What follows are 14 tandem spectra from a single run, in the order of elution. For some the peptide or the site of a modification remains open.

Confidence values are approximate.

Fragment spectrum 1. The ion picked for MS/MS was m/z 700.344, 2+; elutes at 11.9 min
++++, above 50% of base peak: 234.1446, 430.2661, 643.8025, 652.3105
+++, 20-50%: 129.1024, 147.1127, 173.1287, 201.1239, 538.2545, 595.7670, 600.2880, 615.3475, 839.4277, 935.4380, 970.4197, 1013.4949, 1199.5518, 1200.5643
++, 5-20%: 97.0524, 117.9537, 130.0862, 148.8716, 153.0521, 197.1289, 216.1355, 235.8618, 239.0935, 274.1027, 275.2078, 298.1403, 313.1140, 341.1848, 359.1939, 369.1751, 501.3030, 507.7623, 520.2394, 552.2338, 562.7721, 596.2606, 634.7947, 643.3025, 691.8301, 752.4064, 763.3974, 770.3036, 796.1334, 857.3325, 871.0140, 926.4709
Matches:
1. ISGESSSHNAPVSK	99%
Chemical formula: C57H94N18O23
Monoisotopic mass: 1398.6739 Da
Share of listed intensity explained: 65%
Order not fixed by the main ion series: G3-E4, P11-V12
Matched peaks: y1 at 147.11; y2 at 234.14; y4 at 430.27; y5 at 501.30; y6 at 615.35; y7 at 752.41; y8 at 839.43; y9 at 926.47; y10 at 1013.49; y12 at 1199.55; y12^2 at 600.29; y13^2 at 643.80; b2 at 201.12; b10 at 970.42; y1-H2O at 129.10; y1-NH3 at 130.09; y2-H2O at 216.14; y11-H2O^2 at 562.77; y13-H2O^2 at 634.79; b4-H2O at 369.18; a2 at 173.13; p-NH3^2 at 691.83; internal-PV at 197.13; internal-SGE at 274.10; y12 13C at 1200.56

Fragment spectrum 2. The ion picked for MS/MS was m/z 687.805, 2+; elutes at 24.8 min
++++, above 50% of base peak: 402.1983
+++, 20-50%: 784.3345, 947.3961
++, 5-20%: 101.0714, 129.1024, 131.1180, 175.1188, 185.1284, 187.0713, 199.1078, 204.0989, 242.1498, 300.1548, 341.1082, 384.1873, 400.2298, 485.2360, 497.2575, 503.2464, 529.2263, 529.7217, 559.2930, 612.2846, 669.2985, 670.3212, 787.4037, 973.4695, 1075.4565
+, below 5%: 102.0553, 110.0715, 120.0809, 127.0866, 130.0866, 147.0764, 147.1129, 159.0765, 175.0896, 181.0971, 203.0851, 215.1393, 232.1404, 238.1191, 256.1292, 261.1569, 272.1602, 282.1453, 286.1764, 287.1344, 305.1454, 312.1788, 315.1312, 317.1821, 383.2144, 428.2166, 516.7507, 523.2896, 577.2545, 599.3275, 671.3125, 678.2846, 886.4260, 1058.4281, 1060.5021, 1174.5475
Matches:
1. GELQYDGN[Deamidated]NAHR	98%
Chemical formula: C56H83N19O22
Monoisotopic mass: 1373.5960 Da
Share of listed intensity explained: 33%
Order not fixed by the main ion series: G1-E2, D6-G7
Matched peaks: y1 at 175.12; y2 at 312.18; y3 at 383.21; y4 at 497.26; y5 at 612.28; y7 at 784.33; y8 at 947.40; y9 at 1075.46; b2 at 187.07; b3 at 300.15; b4 at 428.22; y9-NH3 at 1058.43; y9-H2O^2 at 529.23; y9-NH3^2 at 529.72; b3-H2O at 282.15; a2 at 159.08; a3 at 272.16; imm Q at 101.07; imm E at 102.06; imm H at 110.07

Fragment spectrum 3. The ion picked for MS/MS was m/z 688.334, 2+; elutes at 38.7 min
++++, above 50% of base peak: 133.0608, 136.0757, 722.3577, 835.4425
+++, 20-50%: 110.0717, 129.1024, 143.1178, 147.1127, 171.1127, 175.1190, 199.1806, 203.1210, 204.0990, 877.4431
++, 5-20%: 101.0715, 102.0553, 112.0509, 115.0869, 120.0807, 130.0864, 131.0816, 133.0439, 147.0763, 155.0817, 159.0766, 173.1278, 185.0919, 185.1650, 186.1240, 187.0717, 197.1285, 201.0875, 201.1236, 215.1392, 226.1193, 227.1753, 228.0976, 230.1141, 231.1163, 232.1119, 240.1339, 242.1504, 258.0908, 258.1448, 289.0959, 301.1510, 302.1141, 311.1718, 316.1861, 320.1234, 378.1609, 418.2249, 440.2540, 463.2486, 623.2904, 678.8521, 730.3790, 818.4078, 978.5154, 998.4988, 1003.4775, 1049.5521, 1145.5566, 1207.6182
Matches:
1. MVAASADNVDQVR	35%
2. KEDAEDEEGLLK	5%
Matched peaks under the best match: y1 at 175.12; y6 at 730.38; y9 at 1003.48; y11 at 1145.56; b2 at 231.12; a2 at 203.12; imm Q at 101.07

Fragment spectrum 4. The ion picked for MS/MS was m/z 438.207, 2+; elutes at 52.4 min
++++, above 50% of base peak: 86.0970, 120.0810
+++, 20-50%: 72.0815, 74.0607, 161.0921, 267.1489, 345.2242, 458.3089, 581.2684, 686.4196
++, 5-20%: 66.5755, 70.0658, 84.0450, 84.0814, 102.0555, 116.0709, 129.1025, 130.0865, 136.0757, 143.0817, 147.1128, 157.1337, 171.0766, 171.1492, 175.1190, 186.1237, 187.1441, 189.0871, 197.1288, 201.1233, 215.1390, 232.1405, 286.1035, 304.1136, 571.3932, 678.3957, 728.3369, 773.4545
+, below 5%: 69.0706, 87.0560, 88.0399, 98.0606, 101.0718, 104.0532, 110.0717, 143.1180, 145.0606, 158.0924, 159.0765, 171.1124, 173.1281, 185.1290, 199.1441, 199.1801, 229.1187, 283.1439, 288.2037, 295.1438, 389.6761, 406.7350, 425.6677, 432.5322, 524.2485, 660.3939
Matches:
1. FFGYEGR	85%
Chemical formula: C42H54N10O11
Monoisotopic mass: 874.3974 Da
Share of listed intensity explained: 30%
Order not fixed by the main ion series: Y4-E5
Matched peaks: y1 at 175.12; y2 at 232.14; y4 at 524.25; y5 at 581.27; y6 at 728.34; b2 at 295.14; y1-NH3 at 158.09; a2 at 267.15; imm E-H2O at 84.05; imm E at 102.06; imm F at 120.08; imm Y at 136.08

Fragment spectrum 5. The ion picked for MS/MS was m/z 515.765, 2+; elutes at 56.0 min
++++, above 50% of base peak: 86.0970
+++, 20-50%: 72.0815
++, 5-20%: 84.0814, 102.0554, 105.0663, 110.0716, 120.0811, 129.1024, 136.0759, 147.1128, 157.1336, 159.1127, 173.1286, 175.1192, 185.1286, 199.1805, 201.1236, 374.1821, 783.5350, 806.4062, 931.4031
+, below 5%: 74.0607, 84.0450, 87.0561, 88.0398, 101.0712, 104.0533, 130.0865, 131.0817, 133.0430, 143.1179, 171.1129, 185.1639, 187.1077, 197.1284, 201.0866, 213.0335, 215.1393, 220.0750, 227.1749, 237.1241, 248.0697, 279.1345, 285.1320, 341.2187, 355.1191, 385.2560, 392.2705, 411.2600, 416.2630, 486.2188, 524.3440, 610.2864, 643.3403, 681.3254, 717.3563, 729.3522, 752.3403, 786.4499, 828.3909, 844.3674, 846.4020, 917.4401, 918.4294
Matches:
1. IAEETIHFA	70%
Matched peaks: y2 at 237.12; y3 at 374.18; y6 at 717.36; y7 at 846.40; y8 at 917.44; b2 at 185.13; y7-H2O at 828.39; a2 at 157.13; internal-TI-H2O at 197.13; internal-AE at 201.09; internal-TI at 215.14; imm T at 74.06; imm E-H2O at 84.05; imm L/I at 86.10; imm E at 102.06; imm H at 110.07; imm F at 120.08

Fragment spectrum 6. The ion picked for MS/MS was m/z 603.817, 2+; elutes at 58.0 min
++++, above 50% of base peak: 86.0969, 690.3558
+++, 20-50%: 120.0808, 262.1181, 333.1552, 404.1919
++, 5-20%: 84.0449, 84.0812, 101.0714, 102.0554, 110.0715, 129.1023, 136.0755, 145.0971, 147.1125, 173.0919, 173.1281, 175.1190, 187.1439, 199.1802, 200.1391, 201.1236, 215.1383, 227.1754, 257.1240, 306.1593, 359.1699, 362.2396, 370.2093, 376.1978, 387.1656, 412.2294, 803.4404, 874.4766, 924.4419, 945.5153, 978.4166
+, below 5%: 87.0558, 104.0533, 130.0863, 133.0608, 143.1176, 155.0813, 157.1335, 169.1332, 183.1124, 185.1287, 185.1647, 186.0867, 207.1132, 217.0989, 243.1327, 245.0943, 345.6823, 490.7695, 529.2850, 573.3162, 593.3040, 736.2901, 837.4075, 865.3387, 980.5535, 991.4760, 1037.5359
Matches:
1. FNAAIPGTRPY	99%
Chemical formula: C56H83N15O15
Monoisotopic mass: 1205.6193 Da
Share of listed intensity explained: 60%
Order not fixed by the main ion series: F1-N2, G7-Y11
Matched peaks: y5 at 593.30; y6 at 690.36; y6^2 at 345.68; y7 at 803.44; y8 at 874.48; y9 at 945.52; b2 at 262.12; b3 at 333.16; b4 at 404.19; b2-NH3 at 245.09; b4-NH3 at 387.17; a4 at 376.20; internal-PG at 155.08; internal-AI-CO at 157.13; internal-AI at 185.13; internal-NA at 186.09; internal-NAA at 257.12; internal-NAAI at 370.21; internal-PGTR at 412.23; imm L/I at 86.10; imm N at 87.06; imm F at 120.08; imm Y at 136.08

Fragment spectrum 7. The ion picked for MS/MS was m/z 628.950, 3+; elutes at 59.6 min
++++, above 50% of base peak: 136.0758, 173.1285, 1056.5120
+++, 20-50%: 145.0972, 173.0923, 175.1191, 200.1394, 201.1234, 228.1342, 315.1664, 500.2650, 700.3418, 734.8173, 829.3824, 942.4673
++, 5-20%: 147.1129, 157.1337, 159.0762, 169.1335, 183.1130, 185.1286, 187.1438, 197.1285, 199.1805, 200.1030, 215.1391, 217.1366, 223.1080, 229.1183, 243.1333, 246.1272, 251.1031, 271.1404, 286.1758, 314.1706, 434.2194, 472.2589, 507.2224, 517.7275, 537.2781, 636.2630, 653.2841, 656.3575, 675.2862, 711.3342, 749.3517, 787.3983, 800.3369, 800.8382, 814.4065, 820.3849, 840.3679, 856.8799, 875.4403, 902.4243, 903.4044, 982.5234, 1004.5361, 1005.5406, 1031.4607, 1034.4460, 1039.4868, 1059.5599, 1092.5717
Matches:
1. TALMYAAEH[Carbamidomethyl]GYADC[Carbamidomethyl]VR	65%
2. TALMYAAEHGYAD[Carbamidomethyl]C[Carbamidomethyl]VR	5%
Matched peaks under the best match: y1 at 175.12; y3 at 434.22; y7 at 840.37; y8 at 1034.45; y8^2 at 517.73; y11^2 at 653.28; y12^2 at 734.82; y13^2 at 800.34; y14^2 at 856.88; b2 at 173.09; b3 at 286.18; a2 at 145.10; imm Y at 136.08; y13^2 13C at 800.84

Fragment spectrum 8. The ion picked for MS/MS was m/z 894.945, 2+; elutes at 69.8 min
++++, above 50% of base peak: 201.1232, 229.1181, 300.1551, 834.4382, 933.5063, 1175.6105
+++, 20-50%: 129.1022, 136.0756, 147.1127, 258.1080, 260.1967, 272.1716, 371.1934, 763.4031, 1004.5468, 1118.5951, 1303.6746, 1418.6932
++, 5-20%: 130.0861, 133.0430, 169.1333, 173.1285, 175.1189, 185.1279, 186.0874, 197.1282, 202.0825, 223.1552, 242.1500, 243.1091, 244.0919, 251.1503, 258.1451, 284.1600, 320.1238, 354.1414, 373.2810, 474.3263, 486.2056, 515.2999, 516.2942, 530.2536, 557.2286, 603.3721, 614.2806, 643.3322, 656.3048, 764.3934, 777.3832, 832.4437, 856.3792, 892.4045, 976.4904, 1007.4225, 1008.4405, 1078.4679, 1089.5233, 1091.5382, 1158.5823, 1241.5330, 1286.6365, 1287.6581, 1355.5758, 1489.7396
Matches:
1. DLAADQGNAVAC[Carbamidomethyl]ETILK	99%
Chemical formula: C74H125N21O28S
Monoisotopic mass: 1787.8724 Da
Share of listed intensity explained: 69%
Order not fixed by the main ion series: D1-L2
Matched peaks: y1 at 147.11; y2 at 260.20; y3 at 373.28; y4 at 474.33; y5 at 603.37; y6 at 763.40; y7 at 834.44; y8 at 933.51; y9 at 1004.55; y10 at 1118.60; y11 at 1175.61; y12 at 1303.67; y13 at 1418.69; y14 at 1489.74; b2 at 229.12; b3 at 300.16; b4 at 371.19; b6 at 614.28; b9 at 856.38; y1-H2O at 129.10; y1-NH3 at 130.09; y11-NH3 at 1158.58; y12-NH3 at 1286.64; y12-H2O^2 at 643.33; a2 at 201.12; internal-LA at 185.13; internal-QG at 186.09; internal-AVA at 242.15; internal-GNA at 243.11; internal-DQ at 244.09; internal-AAD at 258.11; imm C(cam) at 133.04

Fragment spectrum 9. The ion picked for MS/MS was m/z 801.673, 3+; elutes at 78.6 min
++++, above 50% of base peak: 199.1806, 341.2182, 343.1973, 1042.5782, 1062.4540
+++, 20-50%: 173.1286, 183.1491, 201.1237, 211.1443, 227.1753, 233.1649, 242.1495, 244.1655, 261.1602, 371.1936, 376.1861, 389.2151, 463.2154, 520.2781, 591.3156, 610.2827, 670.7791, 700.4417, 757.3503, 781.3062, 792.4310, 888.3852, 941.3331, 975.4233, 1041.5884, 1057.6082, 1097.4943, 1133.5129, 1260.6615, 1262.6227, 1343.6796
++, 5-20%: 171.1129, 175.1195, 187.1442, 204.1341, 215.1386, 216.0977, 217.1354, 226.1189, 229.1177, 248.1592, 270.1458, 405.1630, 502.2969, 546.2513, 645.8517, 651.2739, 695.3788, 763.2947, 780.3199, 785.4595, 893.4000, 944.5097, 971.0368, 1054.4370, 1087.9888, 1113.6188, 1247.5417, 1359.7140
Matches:
1. EDANHDVC[Carbamidomethyl]ITNASSMFFSNDK at M+1	99%
Chemical formula: C99H148N28O38S2
Monoisotopic mass: 2400.9951 Da
Share of listed intensity explained: 23%
Order not fixed by the main ion series: E1-V7, N19-K21
Matched peaks: y3 at 376.19; y4 at 463.22; y5 at 610.28; y6 at 757.35; y7 at 888.39; y8 at 975.42; y9 at 1062.45; y10 at 1133.51; y11 at 1247.54; b7 at 781.31; b8 at 941.33; b9 at 1054.44; b12^2 at 670.78; b7-H2O at 763.29

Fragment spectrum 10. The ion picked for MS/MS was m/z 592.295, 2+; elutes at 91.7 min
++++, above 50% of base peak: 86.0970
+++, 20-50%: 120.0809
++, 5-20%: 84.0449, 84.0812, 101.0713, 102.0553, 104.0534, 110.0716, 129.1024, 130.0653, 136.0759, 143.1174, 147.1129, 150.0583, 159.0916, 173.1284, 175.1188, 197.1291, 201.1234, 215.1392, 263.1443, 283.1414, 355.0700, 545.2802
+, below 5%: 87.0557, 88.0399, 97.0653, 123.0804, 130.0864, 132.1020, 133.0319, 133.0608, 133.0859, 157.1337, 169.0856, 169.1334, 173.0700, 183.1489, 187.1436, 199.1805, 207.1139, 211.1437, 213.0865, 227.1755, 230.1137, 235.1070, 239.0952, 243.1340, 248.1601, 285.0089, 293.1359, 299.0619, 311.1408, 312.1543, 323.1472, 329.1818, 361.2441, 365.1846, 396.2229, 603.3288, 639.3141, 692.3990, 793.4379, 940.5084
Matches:
1. FYTNLPGQLM	45%
Matched peaks: y1 at 150.06; y2 at 263.14; y5 at 545.28; b2 at 311.14; b5 at 639.31; b2-H2O at 293.14; a2 at 283.14; internal-LP-CO at 183.15; internal-LP at 211.14; internal-TNL at 329.18; imm Q-NH3 at 84.04; imm L/I at 86.10; imm N at 87.06; imm Q at 101.07; imm M at 104.05; imm F at 120.08; imm Y at 136.08

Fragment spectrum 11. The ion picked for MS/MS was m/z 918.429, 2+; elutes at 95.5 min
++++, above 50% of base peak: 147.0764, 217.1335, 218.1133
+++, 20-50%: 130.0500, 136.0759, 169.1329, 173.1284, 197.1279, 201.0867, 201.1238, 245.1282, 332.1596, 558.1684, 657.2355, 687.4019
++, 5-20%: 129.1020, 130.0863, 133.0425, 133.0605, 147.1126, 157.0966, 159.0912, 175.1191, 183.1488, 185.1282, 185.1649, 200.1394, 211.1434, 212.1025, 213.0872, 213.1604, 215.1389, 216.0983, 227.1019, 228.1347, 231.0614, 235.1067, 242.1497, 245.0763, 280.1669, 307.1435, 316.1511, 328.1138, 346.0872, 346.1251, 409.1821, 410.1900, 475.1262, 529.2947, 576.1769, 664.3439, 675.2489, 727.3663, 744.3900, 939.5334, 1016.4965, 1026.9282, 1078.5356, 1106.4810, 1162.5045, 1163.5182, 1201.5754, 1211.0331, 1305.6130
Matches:
1. DDDETVSQSLTNLSLAQ	90%
Chemical formula: C74H122N20O34
Monoisotopic mass: 1834.8432 Da
Share of listed intensity explained: 35%
Order not fixed by the main ion series: S7-L15
Matched peaks: y1 at 147.08; y2 at 218.11; b2 at 231.06; b3 at 346.09; b4 at 475.13; b5 at 576.18; b6 at 675.25; y1-NH3 at 130.05; y2-NH3 at 201.09; b5-H2O at 558.17; b6-H2O at 657.24; internal-DET-H2O at 328.11; internal-DET at 346.13

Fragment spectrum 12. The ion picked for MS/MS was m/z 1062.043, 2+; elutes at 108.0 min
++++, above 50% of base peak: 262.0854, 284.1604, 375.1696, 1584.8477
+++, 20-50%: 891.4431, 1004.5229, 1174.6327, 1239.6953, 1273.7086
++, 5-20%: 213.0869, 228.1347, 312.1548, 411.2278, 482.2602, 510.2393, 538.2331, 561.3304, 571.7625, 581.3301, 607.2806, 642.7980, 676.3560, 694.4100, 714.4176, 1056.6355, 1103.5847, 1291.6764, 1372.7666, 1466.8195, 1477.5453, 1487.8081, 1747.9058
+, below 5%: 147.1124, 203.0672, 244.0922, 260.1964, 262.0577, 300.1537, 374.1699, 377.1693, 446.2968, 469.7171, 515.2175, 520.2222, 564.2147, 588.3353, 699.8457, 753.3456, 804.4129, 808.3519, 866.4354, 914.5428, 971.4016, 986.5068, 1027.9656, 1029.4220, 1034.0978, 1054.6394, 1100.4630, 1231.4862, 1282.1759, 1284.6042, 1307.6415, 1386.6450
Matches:
1. TC[Carbamidomethyl]LYPDVVAVLSQDDSVLK at M+1	99%
Chemical formula: C93H152N22O32S
Monoisotopic mass: 2121.0664 Da
Share of listed intensity explained: 64%
Order not fixed by the main ion series: T1-C2, S16-V17
Matched peaks: y1 at 147.11; y2 at 260.20; y4 at 446.30; y5 at 561.33; y6 at 676.36; y7 at 804.41; y8 at 891.44; y9 at 1004.52; y10 at 1103.58; y11 at 1174.63; y12 at 1273.71; y13 at 1372.77; y14 at 1487.81; y15 at 1584.85; y16 at 1747.91; b2 at 262.09; b3 at 375.17; b4 at 538.23; y9-H2O at 986.51; b4-H2O at 520.22; a4 at 510.24; internal-DS at 203.07; internal-PD at 213.09; internal-QD at 244.09; internal-PDV at 312.15; internal-PDVVA at 482.26; internal-PDVVAV at 581.33

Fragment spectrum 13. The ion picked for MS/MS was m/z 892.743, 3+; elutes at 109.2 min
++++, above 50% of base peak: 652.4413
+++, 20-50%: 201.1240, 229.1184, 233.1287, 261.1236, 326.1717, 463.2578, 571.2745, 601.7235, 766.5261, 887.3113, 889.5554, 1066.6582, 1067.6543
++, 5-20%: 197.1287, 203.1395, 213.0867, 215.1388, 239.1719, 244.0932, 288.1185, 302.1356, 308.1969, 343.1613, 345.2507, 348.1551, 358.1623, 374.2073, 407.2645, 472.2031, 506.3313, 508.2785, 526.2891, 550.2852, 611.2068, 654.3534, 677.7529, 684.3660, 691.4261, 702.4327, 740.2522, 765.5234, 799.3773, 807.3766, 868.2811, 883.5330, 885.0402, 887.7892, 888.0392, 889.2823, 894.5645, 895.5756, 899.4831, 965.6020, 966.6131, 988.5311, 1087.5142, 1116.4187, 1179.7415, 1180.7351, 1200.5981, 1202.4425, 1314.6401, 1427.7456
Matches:
1. TGEYC[Carbamidomethyl]EFNNSSTAVQPDLLSPYLA	90%
Chemical formula: C117H174N28O42S
Monoisotopic mass: 2675.2061 Da
Share of listed intensity explained: 11%
Order not fixed by the main ion series: T1-E3, Y4-C5, N8-S10, S11-Q15, P16-L19, P21-Y22, L23-A24
Matched peaks: y2 at 203.14; y4 at 463.26; y5 at 550.29; y9 at 988.53; b3 at 288.12; b5 at 611.21; b6 at 740.25; b7 at 887.31; b10 at 1202.44

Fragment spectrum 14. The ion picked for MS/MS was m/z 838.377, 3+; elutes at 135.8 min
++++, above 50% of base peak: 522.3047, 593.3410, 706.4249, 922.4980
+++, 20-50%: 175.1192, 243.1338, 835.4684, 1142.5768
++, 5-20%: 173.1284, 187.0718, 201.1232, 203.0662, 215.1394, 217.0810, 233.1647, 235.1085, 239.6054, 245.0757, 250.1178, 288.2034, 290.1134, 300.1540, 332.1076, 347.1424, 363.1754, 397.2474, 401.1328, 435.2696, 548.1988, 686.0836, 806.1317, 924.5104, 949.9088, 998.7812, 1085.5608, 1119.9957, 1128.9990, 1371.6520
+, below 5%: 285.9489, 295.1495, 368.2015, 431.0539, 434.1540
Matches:
1. SDESFFGELENDGYSEIASFLR at M+1	99%
Chemical formula: C111H158N26O41
Monoisotopic mass: 2511.1078 Da
Share of listed intensity explained: 81%
Order not fixed by the main ion series: S1-D2, S4-E10, N11-D12
Matched peaks: y1 at 175.12; y2 at 288.20; y3 at 435.27; y4 at 522.30; y5 at 593.34; y6 at 706.42; y7 at 835.47; y8 at 922.50; y9 at 1085.56; y10 at 1142.58; y12 at 1371.65; b2 at 203.07; b3 at 332.11; b4-H2O at 401.13; b5-H2O at 548.20; internal-GE at 187.07; internal-EL-CO at 215.14; internal-ES at 217.08; internal-SF at 235.11; internal-EL at 243.13; internal-DE at 245.08; internal-GEL at 300.15

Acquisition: Origin (species): Giardia lamblia ATCC 50803. Trophozoites grown to 80% confluence in TYI-S-33, PBS-washed pellets lysed in octyl glucopyranoside/6 M urea, reduced, alkylated, on-filter trypsin digest; label-free 150 min C18 reversed-phase gradient on Q Exactive Plus Orbitrap. Enzymatic digestion was performed using trypsin. MS2 spectra: HCD, acquired on Q Exactive Plus.